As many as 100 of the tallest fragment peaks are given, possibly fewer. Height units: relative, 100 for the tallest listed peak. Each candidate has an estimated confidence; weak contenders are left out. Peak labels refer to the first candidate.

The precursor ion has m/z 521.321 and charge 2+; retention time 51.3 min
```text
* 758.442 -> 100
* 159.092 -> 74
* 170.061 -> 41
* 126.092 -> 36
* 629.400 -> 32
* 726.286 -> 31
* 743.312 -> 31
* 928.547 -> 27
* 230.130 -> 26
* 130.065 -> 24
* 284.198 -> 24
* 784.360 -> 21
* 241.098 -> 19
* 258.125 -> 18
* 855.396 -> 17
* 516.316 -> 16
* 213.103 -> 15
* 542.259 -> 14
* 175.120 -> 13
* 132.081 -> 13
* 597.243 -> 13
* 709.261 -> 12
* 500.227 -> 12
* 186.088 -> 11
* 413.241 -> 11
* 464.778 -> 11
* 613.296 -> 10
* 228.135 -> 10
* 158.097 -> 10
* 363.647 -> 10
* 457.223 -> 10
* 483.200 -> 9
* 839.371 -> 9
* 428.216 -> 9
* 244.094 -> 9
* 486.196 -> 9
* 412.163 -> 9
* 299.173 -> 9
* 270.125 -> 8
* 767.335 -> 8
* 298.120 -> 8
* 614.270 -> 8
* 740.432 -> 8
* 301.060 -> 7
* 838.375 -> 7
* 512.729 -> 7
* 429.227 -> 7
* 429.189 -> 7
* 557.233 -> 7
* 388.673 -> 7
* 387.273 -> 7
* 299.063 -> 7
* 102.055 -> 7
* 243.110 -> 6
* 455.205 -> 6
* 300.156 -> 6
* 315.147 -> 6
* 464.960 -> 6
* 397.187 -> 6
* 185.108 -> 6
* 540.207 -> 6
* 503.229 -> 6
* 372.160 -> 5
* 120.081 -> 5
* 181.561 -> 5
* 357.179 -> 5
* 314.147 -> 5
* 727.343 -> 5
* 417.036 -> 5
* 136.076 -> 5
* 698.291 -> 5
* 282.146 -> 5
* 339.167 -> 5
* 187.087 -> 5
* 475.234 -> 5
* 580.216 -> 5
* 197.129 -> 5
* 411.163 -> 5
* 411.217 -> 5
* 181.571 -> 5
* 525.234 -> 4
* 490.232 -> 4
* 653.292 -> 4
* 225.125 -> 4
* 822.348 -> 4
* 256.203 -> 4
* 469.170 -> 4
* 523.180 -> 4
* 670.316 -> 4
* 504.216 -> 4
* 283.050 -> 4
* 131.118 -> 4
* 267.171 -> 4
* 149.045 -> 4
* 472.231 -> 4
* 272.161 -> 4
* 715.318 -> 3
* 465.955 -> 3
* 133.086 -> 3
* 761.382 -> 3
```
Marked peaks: 175.120 is y1 +R, 387.273 is y3 +LV, 516.316 is y4 +E, 629.400 is y5 +I, 758.442 is y6 +E, 928.547 is y7 +K[+42.0106], 464.778 is y7++, 284.198 is b2 +LK[+42.0106], 413.241 is b3 +E, 740.432 is y6-H2O, 267.171 is b2-NH3, 256.203 is a2, 102.055 is imm. E, 126.092 is imm. K(ac)-NH3
Potential peptides:
#1 LK[+42.0106]EIELVR, probability 99%
Modifications: acetylation on K2
Chemical formula: C47H84N12O14
Cleavages seen: 6 of 7
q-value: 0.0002
Protein match: Protein MLP1 (MLP1, Q02455)
Protein positions: 152-159
Organism: Saccharomyces cerevisiae
Observed mass: 1040.627 Da

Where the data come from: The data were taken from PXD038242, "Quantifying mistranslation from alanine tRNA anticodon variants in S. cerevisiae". The sample analysed here came from Saccharomyces cerevisiae. Digestion enzyme: trypsin. Acquisition details: instrument Orbitrap Eclipse, fragmentation HCD.